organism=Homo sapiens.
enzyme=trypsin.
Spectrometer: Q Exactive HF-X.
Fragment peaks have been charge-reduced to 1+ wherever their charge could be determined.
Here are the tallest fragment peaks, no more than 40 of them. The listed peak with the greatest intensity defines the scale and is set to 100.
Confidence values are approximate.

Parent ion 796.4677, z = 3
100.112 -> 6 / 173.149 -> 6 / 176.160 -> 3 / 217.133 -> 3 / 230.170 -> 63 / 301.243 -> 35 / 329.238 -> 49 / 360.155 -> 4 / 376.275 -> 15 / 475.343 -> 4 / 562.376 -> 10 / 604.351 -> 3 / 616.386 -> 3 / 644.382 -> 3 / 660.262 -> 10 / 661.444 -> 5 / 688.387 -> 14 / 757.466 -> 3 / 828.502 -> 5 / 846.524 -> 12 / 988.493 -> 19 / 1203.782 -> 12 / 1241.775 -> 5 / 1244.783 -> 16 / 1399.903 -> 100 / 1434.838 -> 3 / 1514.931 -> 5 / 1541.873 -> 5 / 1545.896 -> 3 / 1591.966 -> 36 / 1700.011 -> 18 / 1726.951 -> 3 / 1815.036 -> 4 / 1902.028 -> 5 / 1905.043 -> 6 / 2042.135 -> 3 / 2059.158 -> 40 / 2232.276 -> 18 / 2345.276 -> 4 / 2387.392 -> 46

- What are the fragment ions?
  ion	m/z
y1	376.275
y2	475.343
y3	562.376
y4	661.444
y6	846.524
y7	1203.782
y9	1399.903
y10	1514.931
y12	1700.011
y13	1815.036
y15	2059.158
b1	329.238
b4	688.387
b7	988.493
b10	1541.873
b12	1726.951
y15-NH3	2042.135
a1	301.243
precursor	2387.392
int(PFN(+0.98))	360.155
int(PFN(+0.98)GQD)	660.262
cleaved tag	230.170

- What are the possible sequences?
  1. (+229.16)-VPFN(+0.98)GQDPVK(+229.16)GQVSVK(+229.16) | 99%

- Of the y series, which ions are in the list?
  y1, y2, y3, y4, y6, y7, y9, y10, y12, y13 and y15.

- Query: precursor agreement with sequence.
  The calculated m/z comes out at 796.4682, for an error of -0.7 ppm.

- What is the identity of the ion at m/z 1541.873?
  At m/z 1541.873: b10, corresponding to the first 10 residues (VPFNGQDPVK), charge 1+.